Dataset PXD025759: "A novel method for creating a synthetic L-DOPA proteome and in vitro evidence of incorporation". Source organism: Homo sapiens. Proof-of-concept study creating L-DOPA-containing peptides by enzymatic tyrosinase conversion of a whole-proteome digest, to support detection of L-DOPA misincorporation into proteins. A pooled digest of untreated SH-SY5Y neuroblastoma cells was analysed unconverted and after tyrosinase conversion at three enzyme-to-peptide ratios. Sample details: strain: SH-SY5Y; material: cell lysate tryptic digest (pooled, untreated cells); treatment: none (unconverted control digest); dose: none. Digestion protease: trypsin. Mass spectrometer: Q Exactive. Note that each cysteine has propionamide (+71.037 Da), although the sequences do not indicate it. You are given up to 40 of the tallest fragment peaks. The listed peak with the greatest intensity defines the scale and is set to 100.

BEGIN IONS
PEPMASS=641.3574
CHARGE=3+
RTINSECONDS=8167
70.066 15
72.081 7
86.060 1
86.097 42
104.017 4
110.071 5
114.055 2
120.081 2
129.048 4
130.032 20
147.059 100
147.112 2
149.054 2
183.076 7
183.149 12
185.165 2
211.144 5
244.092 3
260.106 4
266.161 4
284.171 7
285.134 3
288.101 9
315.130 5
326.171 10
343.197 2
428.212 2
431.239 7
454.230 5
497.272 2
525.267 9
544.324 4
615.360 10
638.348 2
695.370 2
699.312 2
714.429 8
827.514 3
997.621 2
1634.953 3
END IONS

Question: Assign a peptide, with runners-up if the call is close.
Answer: {"[Acetyl]-ACPLDQAIGLLVAIFHK": "confident, 99%"}

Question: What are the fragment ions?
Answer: 147.112 [y(1)], 284.171 [y(2)], 431.239 [y(3)], 544.324 [y(4)], 615.360 [y(5)], 714.429 [y(6)], 827.514 [y(7)], 997.621 [y(9)], 1634.953 [y(15)], 114.055 [b(1)], 288.101 [b(2)], 266.161 [y(2)-H2O], 86.060 [a(1)], 260.106 [a(2)], 315.130 [internal DQA], 326.171 [internal PLD], 428.212 [internal LDQA], 454.230 [internal PLDQ], 525.267 [internal PLDQA], 638.348 [internal PLDQAI], 70.066 [imm. P], 72.081 [imm. V], 86.097 [imm. L/I], 110.071 [imm. H], 120.081 [imm. F]

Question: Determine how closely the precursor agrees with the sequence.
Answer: From the calculated m/z, 641.3571, an error of +0.4 ppm follows.